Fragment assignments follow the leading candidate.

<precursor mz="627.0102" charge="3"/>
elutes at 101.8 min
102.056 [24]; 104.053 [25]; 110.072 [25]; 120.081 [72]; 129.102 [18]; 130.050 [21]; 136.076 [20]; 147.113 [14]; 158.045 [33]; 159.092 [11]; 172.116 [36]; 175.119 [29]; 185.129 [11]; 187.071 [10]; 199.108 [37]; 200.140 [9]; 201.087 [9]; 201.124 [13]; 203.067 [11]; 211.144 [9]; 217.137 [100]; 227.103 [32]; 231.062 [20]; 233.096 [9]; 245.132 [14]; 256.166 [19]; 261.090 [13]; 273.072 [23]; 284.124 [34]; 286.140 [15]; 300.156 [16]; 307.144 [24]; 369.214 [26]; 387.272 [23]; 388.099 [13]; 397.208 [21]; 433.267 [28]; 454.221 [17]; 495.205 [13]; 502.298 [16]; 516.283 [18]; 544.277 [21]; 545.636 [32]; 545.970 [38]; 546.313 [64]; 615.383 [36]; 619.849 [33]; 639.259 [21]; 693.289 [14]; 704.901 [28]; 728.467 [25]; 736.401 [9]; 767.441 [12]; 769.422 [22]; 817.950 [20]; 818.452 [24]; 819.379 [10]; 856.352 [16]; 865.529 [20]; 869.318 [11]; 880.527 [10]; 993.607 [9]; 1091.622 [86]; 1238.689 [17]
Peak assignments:
175.119 → y1 +R
387.272 → y3 +VL
502.298 → y4 +D
615.383 → y5 +I
728.467 → y6 +L
865.529 → y7 +H
433.267 → y7^2+
1091.622 → y9 +PE
546.313 → y9^2+
1238.689 → y10 +F
619.849 → y10^2+
704.901 → y12^2+ +GL
769.422 → y13^2+ +E
817.950 → y14^2+ +P
545.636 → y14^3+
245.132 → b2 +ML
217.137 → a2
187.071 → int EG
199.108 → int PE-28
211.144 → int LP
227.103 → int PE
284.124 → int PEG
300.156 → int EGL
397.208 → int LPEG
544.277 → int PEGLF
102.056 → imm. E
104.053 → imm. M
110.072 → imm. H
120.081 → imm. F
545.970 → y14^3+ M+1
818.452 → y14^2+ M+1
Match: MLPEGLFPEHLIDVLR (secure, 99%)
Formula: C87H139N21O23S | Theoretical neutral mass: 1878.0073 Da | Mass error: +0.8 ppm | Explained intensity: 65% | Bond coverage: 11 of 15 | Protein: Atypical kinase COQ8A, mitochondrial (COQ8A, Q8NI60) | Taxon: Homo sapiens

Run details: Species of origin: Homo sapiens. Recorded for this sample: material: kidney tissue; method: LC-MS/MS, Q Exactive HF. How were the ions fragmented? By HCD.